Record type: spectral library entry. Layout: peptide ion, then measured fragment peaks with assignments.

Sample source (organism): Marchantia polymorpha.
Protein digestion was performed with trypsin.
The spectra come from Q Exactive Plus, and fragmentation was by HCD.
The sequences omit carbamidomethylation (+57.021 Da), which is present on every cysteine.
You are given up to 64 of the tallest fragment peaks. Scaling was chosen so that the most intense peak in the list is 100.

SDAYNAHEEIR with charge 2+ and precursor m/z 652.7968
BEGIN PEAKS
101.071=19.8
122.081=32.0
129.102=67.2
131.005=18.0
136.076=48.9 = imm Y
147.112=30.1
157.133=43.9
175.118=55.7 = y1
181.063=22.9
185.128=94.4
203.066=59.2 = b2
211.052=22.8
215.139=27.2 = internal EI-CO
243.134=23.3 = internal EI
274.102=90.7 = b3
288.203=63.9 = y2
303.202=22.7
314.170=88.6
348.115=21.7
357.839=22.8
434.715=67.1 = y7++
454.868=21.0
487.701=38.9
516.248=29.8 = y8++
546.289=47.4 = y4
551.271=58.3
551.768=73.9 = y9++
567.796=36.6
596.312=22.1
634.293=23.4
644.284=37.9 = precursor-NH3++
644.837=23.8
683.344=57.4 = y5
684.330=27.0
730.415=36.1
748.378=61.3
754.380=80.2 = y6
859.425=24.7
868.427=100.0 = y7
877.420=61.4
990.502=41.3
1031.484=36.1 = y8
1066.398=25.2
1119.549=38.4
1147.231=21.3
1190.570=35.4
END PEAKS
Confidence in the match: 0.99

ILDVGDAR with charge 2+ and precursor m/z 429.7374
BEGIN PEAKS
100.076=4.4
112.087=2.2 = imm R-NH3
120.080=9.0
127.086=2.6
129.102=6.7
130.086=2.7
145.097=6.7
147.113=4.4
155.081=2.2
158.092=2.7 = y1-NH3
159.112=2.9
173.092=3.0
173.128=22.4
175.119=10.8 = y1
183.113=3.6
187.107=5.6 = internal DV-CO
199.180=71.2 = a2
201.123=17.1 = internal LD-CO
210.585=1.8
215.102=3.9 = internal DV
217.081=2.2
226.156=8.0
227.175=20.8 = b2
229.116=2.1 = internal LD
242.095=2.9
244.165=67.8
246.155=65.3 = y2
246.181=1.8
250.152=2.9
272.132=2.9
289.162=9.2
298.140=7.5
302.134=1.9
316.149=3.9
342.201=13.7 = b3
343.237=2.0
359.028=7.1
361.184=2.3 = y3
385.169=9.6
397.205=2.5
401.177=2.6 = y4-NH3
403.183=7.3
418.203=15.9 = y4
420.229=3.6
438.663=1.9
444.282=6.7
466.227=2.7
474.253=3.8
484.237=7.9
490.856=2.4
496.170=2.0
499.298=10.3
502.246=3.8
517.271=35.4 = y5
551.249=2.9
559.307=10.1
594.281=3.0
598.363=2.3
615.271=4.0 = y6-NH3
632.297=100.0 = y6
658.373=19.0
682.966=1.8
745.396=64.0
755.398=2.0
END PEAKS
Confidence in the match: 0.99

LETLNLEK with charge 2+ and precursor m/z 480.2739
BEGIN PEAKS
102.055=21.5 = imm E
110.072=5.4
112.087=7.4
120.081=20.2
129.102=23.6 = y1-H2O
130.086=11.1 = y1-NH3
136.076=14.2
143.118=13.4
145.097=5.6
147.113=22.7 = y1
155.081=5.1
171.113=5.0
171.149=8.3
173.091=6.5
173.128=12.3
175.118=19.4
187.143=8.5
197.128=20.2
199.144=5.1
199.180=6.2
200.139=5.1 = internal LN-CO
201.123=6.9
215.139=99.2 = a2
225.123=6.2 = b2-H2O
228.134=10.0 = internal LN
230.124=8.0
232.140=5.8
235.118=5.5
243.133=41.1 = b2
254.150=8.3
258.145=7.8 = y2-H2O
276.154=8.9 = y2
287.171=6.3
326.167=5.0 = b3-H2O
329.182=16.7 = internal TLN
338.181=13.2
357.173=6.0 = internal NLE
360.198=6.1
389.240=10.1 = y3
394.191=15.4
414.271=4.8
440.703=5.3
442.263=6.8 = internal TLNL
450.201=9.4
458.219=6.4
465.207=10.4
471.211=6.0
471.270=5.7 = precursor-H2O++
487.259=5.2
500.285=6.9
503.282=23.6 = y4
518.292=4.8
553.296=6.5 = b5-H2O
562.261=11.1
571.310=10.9 = b5
586.324=5.0
589.333=6.2
605.285=4.8
616.366=15.1 = y5
688.404=10.8
717.412=100.0 = y6
789.290=5.5
828.445=23.9 = y7-H2O
846.454=35.1 = y7
END PEAKS
Confidence in the match: 0.99

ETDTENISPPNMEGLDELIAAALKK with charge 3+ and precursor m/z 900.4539
BEGIN PEAKS
100.609=6.5
100.665=5.0
105.444=3.2
105.500=2.8
129.102=6.7 = y1-H2O
130.064=2.9
147.112=2.9 = y1
157.096=7.5 = internal SP-CO
185.091=7.7 = internal SP
195.075=3.9
203.101=2.9 = a2
213.085=6.4 = b2-H2O
217.080=3.7 = internal TD
228.132=3.3 = internal NI
231.096=5.2 = b2
275.206=4.7 = y2
309.153=3.4 = internal PPN
328.111=5.4 = b3-H2O
345.138=3.8 = internal TEN
346.121=3.3 = b3
388.290=3.4 = y3
411.148=9.1
429.158=11.5 = b4-H2O
447.169=4.3 = b4
459.326=4.3 = y4
530.362=4.1 = y5
540.191=6.6
558.200=6.5 = b5-H2O
569.235=3.8 = internal PPNME
576.214=3.9 = b5
601.399=7.6 = y6
640.809=2.9
655.216=2.9
656.271=3.7
672.239=3.9 = b6-H2O
673.229=4.4 = b6-NH3
690.252=4.4 = b6
714.481=5.2 = y7
778.395=3.0
785.326=8.3 = b7-H2O
786.319=4.6
803.337=6.1 = b7
827.565=3.0 = y8
854.355=3.5
855.336=3.0
856.960=11.0 = y16++
872.357=2.9 = b8-H2O
890.366=3.3 = b8
896.483=3.3 = y17-H2O++
896.979=4.8 = y17-NH3++
905.487=100.0 = y17++
939.997=3.5 = y18-H2O++
940.491=4.7 = y18-NH3++
949.002=48.6 = y18++
956.609=3.6 = y9
969.473=4.4
1005.545=2.9 = y19++
1040.506=5.4
1062.568=3.8 = y20++
1071.633=6.7 = y10
1111.547=6.1
1241.740=8.2 = y12
1370.782=4.4 = y13
1712.916=5.3 = y16
END PEAKS
Confidence in the match: 0.99

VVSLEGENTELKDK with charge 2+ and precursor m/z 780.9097
BEGIN PEAKS
110.071=8.2
129.102=22.8 = y1-H2O
129.498=5.6
130.086=8.1 = y1-NH3
147.113=16.5 = y1
153.984=5.9
158.092=6.2
171.149=100.0 = a2
173.129=39.4 = internal SL-CO
175.119=13.9
188.610=6.0
199.144=59.9 = b2
201.123=23.2 = internal SL
215.141=7.0 = internal LE-CO
243.133=8.5 = internal LE
244.127=6.4 = y2-H2O
262.139=22.9 = y2
266.710=5.5
268.165=20.3 = b3-H2O
286.177=34.9 = b3
330.167=9.1 = internal SLE
353.251=8.7
381.251=12.8 = b4-H2O
390.236=15.6 = y3
399.257=6.7 = b4
491.205=7.0
503.317=17.9 = y4
542.292=7.7
581.780=16.8 = y10++
638.324=10.8 = y11++
644.286=7.1
681.840=87.6 = y12++
731.371=22.2 = y13++
733.402=11.7 = y6
771.381=9.7
771.889=18.5
772.401=16.2 = precursor-NH3++
815.458=27.0
847.448=17.2 = y7
976.490=7.6 = y8
1033.514=70.0 = y9
1068.145=8.1
1068.960=7.3
1144.546=9.0 = y10-H2O
1162.554=58.5 = y10
1275.622=17.8
1344.610=10.1
1362.672=75.8 = y12
1363.653=17.6
1431.487=7.7
END PEAKS
Confidence in the match: 0.99